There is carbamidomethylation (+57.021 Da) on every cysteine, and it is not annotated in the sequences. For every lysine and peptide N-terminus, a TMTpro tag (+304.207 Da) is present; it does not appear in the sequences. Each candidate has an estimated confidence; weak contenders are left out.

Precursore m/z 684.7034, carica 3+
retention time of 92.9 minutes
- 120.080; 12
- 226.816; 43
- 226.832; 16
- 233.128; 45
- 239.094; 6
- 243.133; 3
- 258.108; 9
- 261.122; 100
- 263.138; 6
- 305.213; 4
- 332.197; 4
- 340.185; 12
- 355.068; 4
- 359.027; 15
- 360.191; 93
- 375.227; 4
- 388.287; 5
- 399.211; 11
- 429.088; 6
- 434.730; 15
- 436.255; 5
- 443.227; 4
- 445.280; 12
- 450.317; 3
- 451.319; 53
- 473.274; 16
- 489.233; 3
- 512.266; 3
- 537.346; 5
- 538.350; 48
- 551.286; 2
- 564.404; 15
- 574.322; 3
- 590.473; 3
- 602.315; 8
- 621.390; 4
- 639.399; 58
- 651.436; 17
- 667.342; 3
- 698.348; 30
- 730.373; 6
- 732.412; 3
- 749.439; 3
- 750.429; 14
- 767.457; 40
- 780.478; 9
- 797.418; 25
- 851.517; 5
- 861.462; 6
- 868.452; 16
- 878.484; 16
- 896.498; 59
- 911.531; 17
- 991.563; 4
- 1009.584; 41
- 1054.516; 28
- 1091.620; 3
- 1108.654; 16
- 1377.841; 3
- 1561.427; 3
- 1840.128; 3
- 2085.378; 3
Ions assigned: {"y1 +K": 451.319, "y2 +L": 564.404, "y3 +S": 651.436, "y4 +E": 780.478, "y5 +A": 851.517, "b1 +M": 436.255, "b3 +FD": 698.348, "b4 +V": 797.418, "b5 +A": 868.452, "b7 +AD": 1054.516, "int. AAD": 258.108, "imm(F)": 120.080, "intact tag": 305.213}
Proposed sequence: MFDVAADFAESLK - 99%
Elemental formula: C81[13C]14H148N16[15N]4O27S; Theoretical neutral mass: 2051.0895 Da; Matched intensity: 22%; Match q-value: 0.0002; Protein's organism: Bdellovibrio bacteriovorus; Observed mass: 2051.088 Da; Order taken from the database: F2-D3, A6-D7

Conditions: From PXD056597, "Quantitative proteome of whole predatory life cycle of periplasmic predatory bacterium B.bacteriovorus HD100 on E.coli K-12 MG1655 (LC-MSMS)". Taxonomy: Bdellovibrio bacteriovorus HD100. Conditions of this sample: strain: HD100 and K-12 MG1655; material: cell pellet; genotype: wild type; medium: Ca/HEPES buffer. Peptides were generated by digestion with trypsin. Measurements were performed with Orbitrap Fusion Lumos as the instrument.